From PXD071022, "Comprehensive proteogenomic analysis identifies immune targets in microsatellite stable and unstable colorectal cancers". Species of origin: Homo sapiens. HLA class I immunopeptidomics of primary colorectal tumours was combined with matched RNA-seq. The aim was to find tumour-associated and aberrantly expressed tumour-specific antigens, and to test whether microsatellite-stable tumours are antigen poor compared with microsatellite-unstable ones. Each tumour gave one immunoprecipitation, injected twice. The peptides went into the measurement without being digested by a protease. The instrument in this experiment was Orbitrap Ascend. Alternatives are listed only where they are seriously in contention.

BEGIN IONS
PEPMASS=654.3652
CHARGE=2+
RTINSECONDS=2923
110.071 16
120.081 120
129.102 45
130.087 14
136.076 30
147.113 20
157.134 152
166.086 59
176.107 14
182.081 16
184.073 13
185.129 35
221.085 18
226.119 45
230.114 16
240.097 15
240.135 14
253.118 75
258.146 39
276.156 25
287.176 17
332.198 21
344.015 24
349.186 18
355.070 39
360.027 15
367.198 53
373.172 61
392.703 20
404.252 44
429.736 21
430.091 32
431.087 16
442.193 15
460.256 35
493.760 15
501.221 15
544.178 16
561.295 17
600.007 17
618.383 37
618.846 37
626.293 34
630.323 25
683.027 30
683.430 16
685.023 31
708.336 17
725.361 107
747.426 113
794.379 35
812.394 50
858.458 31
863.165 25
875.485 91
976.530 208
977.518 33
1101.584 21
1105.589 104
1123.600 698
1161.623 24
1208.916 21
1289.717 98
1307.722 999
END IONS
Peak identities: imm(F) (120.08) | y1-H2O (129.10) | y1-NH3 (130.09) | y1 (147.11) | a2 (157.13) | b2 (185.13) | internal TQ (230.11) | y2-H2O (258.15) | y2 (276.16) | b3 (332.20) | y3 (404.25) | y7-NH3^2 (429.74) | y5 (618.38) | y10^2 (618.85) | y6 (747.43) | y7-NH3 (858.46) | y7 (875.49) | y8 (976.53) | y9-H2O (1105.59) | y9 (1123.60) | b10 (1161.62) | p (1307.72)
What it could be:
1) AIFTQETIKEK 99%
Elemental formula: C59H98N14O19 | Calculated mass: 1306.7133 Da | Mass error: +2.0 ppm | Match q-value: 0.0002 | From protein: TATA element modulatory factor (TMF1, P82094) | Taxon: Homo sapiens | Measured neutral mass: 1306.716 Da | Stretches of unproven order: T7-I8